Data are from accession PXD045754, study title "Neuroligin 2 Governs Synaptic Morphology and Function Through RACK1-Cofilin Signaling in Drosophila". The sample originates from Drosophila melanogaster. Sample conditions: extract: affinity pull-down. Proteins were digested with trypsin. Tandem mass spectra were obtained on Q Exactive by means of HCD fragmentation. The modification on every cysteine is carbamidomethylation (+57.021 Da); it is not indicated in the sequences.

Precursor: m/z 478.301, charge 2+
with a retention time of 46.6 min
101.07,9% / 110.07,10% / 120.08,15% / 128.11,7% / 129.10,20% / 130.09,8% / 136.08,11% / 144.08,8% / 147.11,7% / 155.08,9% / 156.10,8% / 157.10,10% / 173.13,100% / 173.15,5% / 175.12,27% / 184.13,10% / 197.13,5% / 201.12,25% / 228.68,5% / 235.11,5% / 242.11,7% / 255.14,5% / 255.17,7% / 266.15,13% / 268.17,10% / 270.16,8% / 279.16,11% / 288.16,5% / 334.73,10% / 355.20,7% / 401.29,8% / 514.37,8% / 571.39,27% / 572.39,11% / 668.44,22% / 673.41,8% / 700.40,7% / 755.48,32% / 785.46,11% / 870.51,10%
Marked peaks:
ion	m/z
internal-PG	155.08
a2	173.13
y1	175.12
b2	201.12
internal-SPG	242.11
internal-PGL	268.17
b3	288.16
y6^2	334.73
internal-SPGL	355.20
y3	401.29
y4	514.37
y5	571.39
y6	668.44
y7	755.48
Proposed peptides:
1. TVSPGLILR: confident
Chemical formula: C43H78N12O12; Share of listed intensity explained: 56%; Cleavages seen: 6 of 8; Order not shown by the fragments: T1-V2